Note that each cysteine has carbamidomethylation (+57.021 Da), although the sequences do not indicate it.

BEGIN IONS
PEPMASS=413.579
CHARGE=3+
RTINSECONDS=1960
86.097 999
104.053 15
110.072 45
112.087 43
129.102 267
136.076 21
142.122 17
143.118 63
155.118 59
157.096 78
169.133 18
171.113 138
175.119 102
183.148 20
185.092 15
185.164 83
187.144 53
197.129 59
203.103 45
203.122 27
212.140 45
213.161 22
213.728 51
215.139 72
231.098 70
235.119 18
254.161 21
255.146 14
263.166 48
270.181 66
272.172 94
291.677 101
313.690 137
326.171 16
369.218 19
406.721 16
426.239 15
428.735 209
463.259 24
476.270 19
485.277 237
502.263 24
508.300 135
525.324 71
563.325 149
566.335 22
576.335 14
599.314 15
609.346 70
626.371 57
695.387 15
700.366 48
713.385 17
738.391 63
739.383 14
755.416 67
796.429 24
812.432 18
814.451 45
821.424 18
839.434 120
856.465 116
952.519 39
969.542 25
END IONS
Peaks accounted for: 175.119 (y1); 272.172 (y2); 525.324 (y4); 263.166 (y4²⁺); 626.371 (y5); 313.690 (y5²⁺); 755.416 (y6); 856.465 (y7); 428.735 (y7²⁺); 969.542 (y8); 485.277 (y8²⁺); 563.325 (y10²⁺); 171.113 (b2); 270.181 (b3); 254.161 (y2-H2O); 255.146 (y2-NH3); 508.300 (y4-NH3); 609.346 (y5-NH3); 738.391 (y6-NH3); 839.434 (y7-NH3); 952.519 (y8-NH3); 476.270 (y8-H2O²⁺); 143.118 (a2); 129.102 (int(GV-CO)); 157.096 (int(GV)); 185.164 (int(VL-CO)); 187.144 (int(LT-CO)); 197.129 (int(LT-H2O)); 203.103 (int(TE-CO)); 213.161 (int(VL)); 215.139 (int(LT)); 231.098 (int(TE)); 86.097 (Imm-L/I); 112.087 (Imm-R-NH3)
Call: LGVLTETPRPR
Confidence: high, 99%
Molecular formula: C54H95N17O16
Monoisotopic mass: 1237.7143 Da
Intensity explained: 83%
Bonds covered: 9 of 10
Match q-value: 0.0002
Protein: Phosphoribosylaminoimidazole-succinocarboxamide synthase (purC, A0A1I7N3K6)
Precursor neutral mass: 1237.715 Da
Order taken from the database: P8-R9

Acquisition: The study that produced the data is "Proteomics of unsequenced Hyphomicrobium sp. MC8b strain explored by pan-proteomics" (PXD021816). The sample comes from Hyphomicrobium sp. MC8b. Sample details: strain: MC8b; material: cells; medium: mineral minimal medium; time: exponential phase; genome: PRJEB40967. The proteins underwent trypsin digestion. The instrument was Q Exactive HF.